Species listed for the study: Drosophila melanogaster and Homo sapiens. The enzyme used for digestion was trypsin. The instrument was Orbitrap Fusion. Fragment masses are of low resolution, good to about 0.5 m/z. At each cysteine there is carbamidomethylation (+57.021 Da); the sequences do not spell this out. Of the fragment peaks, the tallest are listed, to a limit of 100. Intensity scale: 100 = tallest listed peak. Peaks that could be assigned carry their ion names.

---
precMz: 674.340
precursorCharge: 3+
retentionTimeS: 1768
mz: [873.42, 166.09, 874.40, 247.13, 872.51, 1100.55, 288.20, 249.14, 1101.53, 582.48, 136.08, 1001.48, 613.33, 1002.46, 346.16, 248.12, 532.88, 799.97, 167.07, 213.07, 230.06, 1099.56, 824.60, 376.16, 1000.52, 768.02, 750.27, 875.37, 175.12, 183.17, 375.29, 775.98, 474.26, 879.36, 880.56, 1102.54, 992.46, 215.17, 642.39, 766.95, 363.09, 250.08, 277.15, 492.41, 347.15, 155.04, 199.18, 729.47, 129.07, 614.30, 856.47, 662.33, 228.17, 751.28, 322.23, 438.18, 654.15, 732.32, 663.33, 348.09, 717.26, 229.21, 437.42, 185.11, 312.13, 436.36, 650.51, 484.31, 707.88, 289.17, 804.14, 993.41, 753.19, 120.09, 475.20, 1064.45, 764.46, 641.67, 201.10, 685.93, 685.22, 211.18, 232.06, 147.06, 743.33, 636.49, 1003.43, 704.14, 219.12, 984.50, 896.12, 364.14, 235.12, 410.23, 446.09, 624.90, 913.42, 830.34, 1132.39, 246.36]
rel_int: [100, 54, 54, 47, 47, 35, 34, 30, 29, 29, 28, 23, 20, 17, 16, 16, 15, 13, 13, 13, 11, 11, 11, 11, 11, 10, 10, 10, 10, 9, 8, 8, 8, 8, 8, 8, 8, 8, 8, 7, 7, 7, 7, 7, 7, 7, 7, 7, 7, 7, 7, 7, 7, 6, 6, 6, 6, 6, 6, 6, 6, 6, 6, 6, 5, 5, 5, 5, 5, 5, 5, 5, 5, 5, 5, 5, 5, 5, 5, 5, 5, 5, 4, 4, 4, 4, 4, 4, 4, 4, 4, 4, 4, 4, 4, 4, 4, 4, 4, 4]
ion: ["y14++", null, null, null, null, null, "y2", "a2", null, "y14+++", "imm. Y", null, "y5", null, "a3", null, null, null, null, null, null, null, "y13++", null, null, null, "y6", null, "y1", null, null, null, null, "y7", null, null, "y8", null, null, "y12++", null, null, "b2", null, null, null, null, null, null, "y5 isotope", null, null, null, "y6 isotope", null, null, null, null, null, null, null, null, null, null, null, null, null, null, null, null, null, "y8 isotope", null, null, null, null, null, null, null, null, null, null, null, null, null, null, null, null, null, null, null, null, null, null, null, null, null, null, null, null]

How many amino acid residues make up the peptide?
The peptide is 16 residues long.

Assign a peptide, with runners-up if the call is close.
1) IYPDYYDVIEHPIDLR | 99%

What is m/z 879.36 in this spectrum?
m/z 879.36 is labelled y7, which refers to the last 7 residues (EHPIDLR), charge 1+.

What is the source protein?
FI03643p (polybromo-RA, B7FNJ0, Drosophila melanogaster), residues 252 to 267 (shared; other genes: 1).

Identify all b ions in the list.
b2.

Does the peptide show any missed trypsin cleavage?
No missed sites.